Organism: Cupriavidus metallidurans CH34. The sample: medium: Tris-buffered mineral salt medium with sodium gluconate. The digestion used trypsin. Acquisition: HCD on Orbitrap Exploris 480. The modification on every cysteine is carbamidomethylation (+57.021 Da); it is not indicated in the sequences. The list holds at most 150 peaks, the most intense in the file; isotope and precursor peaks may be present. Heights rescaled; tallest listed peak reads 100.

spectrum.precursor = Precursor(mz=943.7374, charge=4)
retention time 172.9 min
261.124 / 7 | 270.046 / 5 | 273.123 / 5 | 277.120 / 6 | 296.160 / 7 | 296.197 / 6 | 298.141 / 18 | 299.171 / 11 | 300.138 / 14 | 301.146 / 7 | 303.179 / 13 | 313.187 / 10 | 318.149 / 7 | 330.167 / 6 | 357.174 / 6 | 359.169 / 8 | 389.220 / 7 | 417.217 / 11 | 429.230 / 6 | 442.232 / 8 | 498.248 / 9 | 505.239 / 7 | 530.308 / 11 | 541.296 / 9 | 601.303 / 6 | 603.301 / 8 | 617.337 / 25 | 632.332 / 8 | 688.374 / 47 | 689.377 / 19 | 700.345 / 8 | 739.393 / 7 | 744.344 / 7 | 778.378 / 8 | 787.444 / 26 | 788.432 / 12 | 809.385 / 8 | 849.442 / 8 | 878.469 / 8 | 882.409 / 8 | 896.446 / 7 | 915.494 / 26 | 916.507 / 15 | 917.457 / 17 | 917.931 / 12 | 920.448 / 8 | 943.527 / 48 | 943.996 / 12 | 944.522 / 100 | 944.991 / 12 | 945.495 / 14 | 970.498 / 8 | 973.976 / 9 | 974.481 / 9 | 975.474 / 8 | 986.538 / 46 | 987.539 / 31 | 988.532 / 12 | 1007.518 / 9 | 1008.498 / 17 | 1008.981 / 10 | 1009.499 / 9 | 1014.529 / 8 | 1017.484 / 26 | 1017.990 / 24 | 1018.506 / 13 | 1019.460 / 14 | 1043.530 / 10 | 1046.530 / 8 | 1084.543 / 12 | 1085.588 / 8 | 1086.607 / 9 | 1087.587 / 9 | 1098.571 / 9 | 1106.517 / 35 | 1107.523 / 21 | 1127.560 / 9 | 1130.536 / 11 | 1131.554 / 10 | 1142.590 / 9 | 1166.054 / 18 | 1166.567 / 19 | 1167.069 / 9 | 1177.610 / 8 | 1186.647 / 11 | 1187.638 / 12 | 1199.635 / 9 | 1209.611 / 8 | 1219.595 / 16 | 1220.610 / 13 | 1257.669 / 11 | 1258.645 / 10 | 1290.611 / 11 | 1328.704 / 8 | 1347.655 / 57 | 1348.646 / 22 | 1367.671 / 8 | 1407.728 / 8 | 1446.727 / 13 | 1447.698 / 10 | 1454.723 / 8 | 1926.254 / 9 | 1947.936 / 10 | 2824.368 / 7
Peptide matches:
- VSMVWSADEAHAHDLLALSPEALAATVAQVASGAVGAR (probable, 90%)
Modifications: none
Elemental formula: C164H263N47O53S
Matched intensity: 34%
Protein match: Ubiquinone biosynthesis hydroxylase, UbiH/UbiF/VisC/COQ6 family (Rmet_3191, Q1LIG3)
Protein positions: 303-340
Species: Cupriavidus metallidurans
Measured neutral mass: 3770.920 Da
Residues the ladder does not order: V1-M3, S6-L18, P20-E21, G33-V35, G36-R38
Explained peaks:
303.18: y3
530.31: y6
617.34: y7
688.37: y8
787.44: y9
915.49: y10
986.54: y11
1085.59: y12
1186.65: y13
1257.67: y14
1328.70: y15
318.15: b3
417.22: b4
603.30: b5
973.98: b18^2
1017.48: b19^2
1130.54: b21^2
1166.05: b22^2
896.45: b26^3
300.14: b3-H2O
1008.50: b19-H2O^2
389.22: a4
298.14: PEA internal
299.17: VAQ internal
689.38: y8 isotope
974.48: b18^2 isotope
987.54: y11 isotope
1017.99: b19^2 isotope